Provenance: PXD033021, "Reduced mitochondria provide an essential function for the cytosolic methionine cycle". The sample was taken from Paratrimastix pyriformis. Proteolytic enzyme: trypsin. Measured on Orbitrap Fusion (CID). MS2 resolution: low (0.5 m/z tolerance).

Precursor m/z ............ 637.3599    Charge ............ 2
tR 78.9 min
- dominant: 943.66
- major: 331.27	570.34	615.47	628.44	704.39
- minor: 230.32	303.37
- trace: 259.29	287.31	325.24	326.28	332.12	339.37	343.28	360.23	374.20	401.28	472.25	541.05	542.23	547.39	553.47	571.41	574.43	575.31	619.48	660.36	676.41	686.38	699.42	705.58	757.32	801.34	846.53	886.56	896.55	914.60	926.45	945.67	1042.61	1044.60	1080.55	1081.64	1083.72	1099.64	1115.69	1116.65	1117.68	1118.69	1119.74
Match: [TMT6plex]-TPFEPIQGR, 99%
Modifications: a TMT 6/10/11-plex tag on the N-terminus
Calculated monoisotopic mass: 1272.7029 Da
Precursor mass error: +1.8 ppm
Protein's organism: Paratrimastix pyriformis
Observed mass: 1272.705 Da
Order not shown by the fragments: P5-I6
Matched peaks:
ion	m/z
y8	943.66
y5	570.34
b4	704.39
precursor-18^2	628.44
b1	331.27
a1	303.37
b6	914.60
b3	575.31
a4	676.41
b7	1042.61
b8	1099.64
y6	699.42
b8-18	1081.64
y7	846.53
y5-17	553.47
y5 13C	571.41
b4 13C	705.58
y3	360.23